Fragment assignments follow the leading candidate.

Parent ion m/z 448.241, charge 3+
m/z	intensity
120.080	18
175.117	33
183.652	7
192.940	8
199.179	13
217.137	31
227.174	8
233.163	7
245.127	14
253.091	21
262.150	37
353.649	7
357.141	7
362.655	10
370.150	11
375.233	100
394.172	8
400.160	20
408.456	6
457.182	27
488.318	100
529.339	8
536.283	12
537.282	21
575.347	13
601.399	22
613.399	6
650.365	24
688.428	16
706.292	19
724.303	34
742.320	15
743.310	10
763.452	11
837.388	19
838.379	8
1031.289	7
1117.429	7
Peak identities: imm(F) = 120.080 | y(1) = 175.117 | int LL-CO = 199.179 | int LL = 227.174 | y(2)-NH3 = 245.127 | b(2) = 253.091 | y(2) = 262.150 | b(7)-H2O++ = 362.655 | y(3) = 375.233 | b(3) = 400.160 | b(4) = 457.182 | y(4) = 488.318 | y(5) = 601.399 | y(6) = 688.428 | b(7)-H2O = 724.303 | b(7) = 742.320 | b(8)-H2O = 837.388
Best candidate: DHFGPTSLLLSR
Conf.: 0.99
Chemical formula: C60H95N17O18
Backbone bonds with an ion: 9 of 11
Residues whose order the peaks leave open: D1-H2, P5-T6

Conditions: Sampled organism(s): Caenorhabditis elegans. The sample: material: embryos; treatment: heat stress (26 °C); extract: GFP-Trap immunoprecipitation. Enzyme: trypsin. The instrument in this experiment was Orbitrap Exploris 480; ions were fragmented by HCD.